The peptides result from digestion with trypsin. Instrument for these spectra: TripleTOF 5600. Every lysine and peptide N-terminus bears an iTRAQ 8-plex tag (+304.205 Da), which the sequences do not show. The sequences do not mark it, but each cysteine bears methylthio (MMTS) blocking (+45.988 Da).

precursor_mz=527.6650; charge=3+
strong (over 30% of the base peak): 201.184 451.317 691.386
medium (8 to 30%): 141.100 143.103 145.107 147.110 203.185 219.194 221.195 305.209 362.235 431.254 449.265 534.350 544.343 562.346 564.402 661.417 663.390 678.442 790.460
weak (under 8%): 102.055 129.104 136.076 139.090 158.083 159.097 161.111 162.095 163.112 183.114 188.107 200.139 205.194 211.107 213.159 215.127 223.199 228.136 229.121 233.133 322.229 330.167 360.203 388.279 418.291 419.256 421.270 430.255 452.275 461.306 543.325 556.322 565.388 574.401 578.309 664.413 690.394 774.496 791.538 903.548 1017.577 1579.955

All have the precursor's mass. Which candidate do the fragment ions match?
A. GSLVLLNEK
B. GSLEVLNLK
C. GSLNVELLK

GSLEVLNLK, listed as B.

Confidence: 0.99
Ions assigned: 451.317 y1 +K; 564.402 y2 +L; 678.442 y3 +N; 791.538 y4 +L; 362.235 b1 +G; 449.265 b2 +S; 562.346 b3 +L; 691.386 b4 +E; 790.460 b5 +V; 903.548 b6 +L; 1017.577 b7 +N; 661.417 y3-17; 774.496 y4-17; 431.254 b2-18; 544.343 b3-18; 421.270 a2; 534.350 a3; 200.139 LN-28 internal; 213.159 VL internal; 228.136 LN internal; 330.167 SLE internal; 102.055 imm(E); 305.209 intact tag